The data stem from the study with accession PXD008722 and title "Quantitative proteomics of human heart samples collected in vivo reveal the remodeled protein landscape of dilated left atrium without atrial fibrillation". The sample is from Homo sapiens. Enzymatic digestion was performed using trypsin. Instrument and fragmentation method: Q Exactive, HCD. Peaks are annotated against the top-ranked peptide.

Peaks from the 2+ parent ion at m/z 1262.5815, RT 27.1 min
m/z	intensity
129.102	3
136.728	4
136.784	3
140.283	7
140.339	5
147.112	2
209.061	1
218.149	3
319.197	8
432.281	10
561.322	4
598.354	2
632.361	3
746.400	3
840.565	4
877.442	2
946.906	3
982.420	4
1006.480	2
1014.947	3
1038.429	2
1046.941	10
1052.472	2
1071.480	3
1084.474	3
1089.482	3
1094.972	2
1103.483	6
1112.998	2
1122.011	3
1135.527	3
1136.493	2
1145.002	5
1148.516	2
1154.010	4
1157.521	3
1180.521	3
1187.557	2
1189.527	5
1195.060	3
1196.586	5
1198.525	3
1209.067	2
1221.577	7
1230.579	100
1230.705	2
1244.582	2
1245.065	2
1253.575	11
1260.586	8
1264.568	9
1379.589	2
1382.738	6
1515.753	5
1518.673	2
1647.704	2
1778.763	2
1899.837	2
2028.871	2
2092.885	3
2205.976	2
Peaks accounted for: 147.112 [y1], 218.149 [y2], 319.197 [y3], 432.281 [y4], 561.322 [y5], 632.361 [y6], 746.400 [y7], 877.442 [y8], 1006.480 [y9], 1135.527 [y10], 1264.568 [y11], 1379.589 [y12], 1084.474 [y18(2+)], 1260.586 [b10], 1518.673 [b12], 1647.704 [b13], 1778.763 [b14], 946.906 [b15(2+)], 982.420 [b16(2+)], 2092.885 [b17], 1046.941 [b17(2+)], 2205.976 [b18], 1103.483 [b18(2+)], 1154.010 [b19(2+)], 1189.527 [b20(2+)], 129.102 [y1-H2O], 1052.472 [y18-CH4SO(2+)], 1196.586 [b10-CH4SO], 1899.837 [b16-CH4SO], 2028.871 [b17-CH4SO], 1038.429 [b17-NH3(2+)], 1094.972 [b18-NH3(2+)], 1145.002 [b19-H2O(2+)], 1180.521 [b20-H2O(2+)], 1230.579 [prec-CH4SO(2+)], 1253.575 [prec-H2O(2+)]
Interpretation: VKEM(+15.99)NERLEDEEEMNAELTAK
Chance of being right: 0.99
Mods: oxidation on M4
Molecular formula: C102H170N28O42S2
Intensity explained: 75%
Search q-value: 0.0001